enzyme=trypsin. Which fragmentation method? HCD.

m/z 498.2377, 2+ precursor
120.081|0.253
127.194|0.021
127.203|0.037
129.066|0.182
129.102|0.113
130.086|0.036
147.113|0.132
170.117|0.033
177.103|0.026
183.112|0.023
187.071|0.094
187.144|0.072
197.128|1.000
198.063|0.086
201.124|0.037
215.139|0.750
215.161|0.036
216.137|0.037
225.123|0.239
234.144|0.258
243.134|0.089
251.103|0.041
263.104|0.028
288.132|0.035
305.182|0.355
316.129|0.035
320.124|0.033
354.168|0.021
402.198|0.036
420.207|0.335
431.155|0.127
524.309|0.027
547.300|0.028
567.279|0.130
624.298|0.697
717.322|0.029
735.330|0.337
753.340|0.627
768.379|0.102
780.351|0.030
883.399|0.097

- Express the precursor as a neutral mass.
  Applying (m/z − 1.00728) × 2 yields 994.461 Da.

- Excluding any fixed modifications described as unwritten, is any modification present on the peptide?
  No.

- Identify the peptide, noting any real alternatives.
  1. EIEGFDASK	0.99

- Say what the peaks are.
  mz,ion
120.081,F immonium
129.102,y1-H2O
130.086,y1-NH3
147.113,y1
187.071,int. EG
215.139,a2
216.137,y2-H2O
225.123,b2-H2O
234.144,y2
243.134,b2
263.104,int. FD
305.182,y3
320.124,int. GFD
354.168,b3-H2O
402.198,y4-H2O
420.207,y4
567.279,y5
624.298,y6
735.330,y7-H2O
753.340,y7

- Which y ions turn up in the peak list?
  y1, y2, y3, y4, y5, y6 and y7.

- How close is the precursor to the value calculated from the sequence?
  m/z calculated: 498.2376. Resulting error: +0.1 ppm.